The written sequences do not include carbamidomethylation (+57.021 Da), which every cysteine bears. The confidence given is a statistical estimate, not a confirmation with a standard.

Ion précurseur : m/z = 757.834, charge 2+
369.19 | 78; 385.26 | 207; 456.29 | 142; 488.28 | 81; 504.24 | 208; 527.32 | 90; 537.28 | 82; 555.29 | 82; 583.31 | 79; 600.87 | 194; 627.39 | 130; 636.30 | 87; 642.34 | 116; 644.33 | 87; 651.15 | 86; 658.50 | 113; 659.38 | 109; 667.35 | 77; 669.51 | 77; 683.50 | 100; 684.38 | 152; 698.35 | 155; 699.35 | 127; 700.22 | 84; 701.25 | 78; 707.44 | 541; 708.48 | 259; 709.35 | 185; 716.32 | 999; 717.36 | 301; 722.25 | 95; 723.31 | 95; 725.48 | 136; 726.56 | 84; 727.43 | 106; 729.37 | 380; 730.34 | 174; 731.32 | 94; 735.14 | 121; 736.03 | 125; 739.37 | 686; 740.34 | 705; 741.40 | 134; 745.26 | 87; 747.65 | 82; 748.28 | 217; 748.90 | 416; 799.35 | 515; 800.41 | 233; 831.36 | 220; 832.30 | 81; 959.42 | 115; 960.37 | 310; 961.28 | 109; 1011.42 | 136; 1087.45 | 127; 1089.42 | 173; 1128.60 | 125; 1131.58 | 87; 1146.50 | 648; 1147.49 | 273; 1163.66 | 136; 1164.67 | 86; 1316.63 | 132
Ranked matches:
#1 TPGLGEEDPDAEER [0.99]
Molecular formula: C61H95N17O28
Calculated mass: 1513.6532 Da
Backbone bonds with an ion: 8 of 13
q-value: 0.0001
Organism: Chlamydomonas reinhardtii
Measured neutral mass: 1513.653 Da
Assignments:
b(4)+	369.19
y(4)+	504.24
a(6)+	527.32
b(6)-H2O+	537.28
b(6)+	555.29
b(7)-NH3+	667.35
b(7)+	684.38
y(6)-H2O+ or y(13)-H2O++	698.35
y(13)++	707.44
y(6)+	716.32
y(6)+ isotope	717.36
p-H2O++	748.90
b(8)+	799.35
b(8)+ isotope	800.41
y(7)+	831.36
y(7)+ isotope	832.30
y(8)+	960.37
y(8)+ isotope	961.28
b(10)+	1011.42
y(9)+	1089.42
y(10)+	1146.50
y(10)+ isotope	1147.49
y(12)+	1316.63

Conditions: The sample is from Chlamydomonas reinhardtii. Experimental condition: run type: fraction series; material: whole cells; fraction: 50. For digestion, trypsin was used. The fragments were produced by CID. Low-resolution MS/MS; allow 0.5 m/z on fragment masses.